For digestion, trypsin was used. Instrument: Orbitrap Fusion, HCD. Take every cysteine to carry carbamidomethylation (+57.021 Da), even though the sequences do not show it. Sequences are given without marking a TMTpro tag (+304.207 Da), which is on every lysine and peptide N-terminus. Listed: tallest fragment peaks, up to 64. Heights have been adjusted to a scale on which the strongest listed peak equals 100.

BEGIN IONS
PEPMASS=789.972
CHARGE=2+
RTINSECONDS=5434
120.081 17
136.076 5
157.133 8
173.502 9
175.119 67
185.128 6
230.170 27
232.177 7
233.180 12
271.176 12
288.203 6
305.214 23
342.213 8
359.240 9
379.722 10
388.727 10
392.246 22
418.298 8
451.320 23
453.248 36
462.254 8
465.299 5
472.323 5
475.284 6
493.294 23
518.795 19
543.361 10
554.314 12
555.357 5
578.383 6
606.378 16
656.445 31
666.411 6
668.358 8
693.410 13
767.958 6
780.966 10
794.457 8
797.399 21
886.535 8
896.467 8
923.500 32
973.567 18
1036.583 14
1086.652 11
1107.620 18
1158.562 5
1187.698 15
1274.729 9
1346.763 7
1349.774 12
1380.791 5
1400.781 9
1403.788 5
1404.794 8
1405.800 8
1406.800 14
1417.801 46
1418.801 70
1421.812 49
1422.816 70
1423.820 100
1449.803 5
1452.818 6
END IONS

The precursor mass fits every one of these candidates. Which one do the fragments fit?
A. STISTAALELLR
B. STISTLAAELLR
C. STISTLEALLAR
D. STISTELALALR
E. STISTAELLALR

Answer: D
Matching b and y ions: 11 for A, 11 for B, 15 for C, 18 for D and 14 for E.

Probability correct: 0.99
Fragment matches: {"y1": 175.119, "y2": 288.203, "y3": 359.240, "y4": 472.323, "y5": 543.361, "y6": 656.445, "y8": 886.535, "y9": 973.567, "y10": 1086.652, "y11": 1187.698, "b1": 392.246, "b2": 493.294, "b3": 606.378, "b4": 693.410, "b5": 794.457, "b6": 923.500, "b7": 1036.583, "b8": 1107.620, "y2-NH3": 271.176, "y3-NH3": 342.213, "b2-H2O": 475.284, "a2": 465.299, "a3": 578.383, "precursor-H2O++": 780.966, "cleaved tag": 305.214}